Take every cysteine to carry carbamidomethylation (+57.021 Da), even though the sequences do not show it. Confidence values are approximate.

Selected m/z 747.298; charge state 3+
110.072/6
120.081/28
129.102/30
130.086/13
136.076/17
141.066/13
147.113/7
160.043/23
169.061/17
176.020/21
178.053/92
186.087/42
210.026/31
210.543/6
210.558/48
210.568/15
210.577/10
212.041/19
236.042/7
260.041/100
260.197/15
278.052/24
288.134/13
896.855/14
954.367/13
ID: ANFDSSCRCGCTSSCTELK
Estimated confidence: 90%
Modified residues: only the fixed ones
Elemental formula: C85H138N28O35S4
Share of listed intensity explained: 29%
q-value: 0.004
Order taken from the database: A1-N2, S5-E17
What each peak is: 120.081 (imm F), 129.102 (y1-H2O), 130.086 (y1-NH3), 147.113 (y1), 169.061 (b2-NH3), 186.087 (b2), 260.197 (y2), 896.855 (y15++), 954.367 (y16++)

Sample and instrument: Sample organism: Macrostomum lignano. The study identifies the proteins behind temporary adhesion in the flatworm Macrostomum lignano. Adhesive footprints from intact and tail-amputated worms, deglycosylated tail tissue, and lectin PNA pull-downs with blocked-lectin controls were analysed by LC-MS/MS after digestion with different proteases. Conditions of this sample: strain: DV1; material: adhesive footprints. Proteins were cut into peptides with trypsin. Instrument and fragmentation method: Q Exactive, HCD.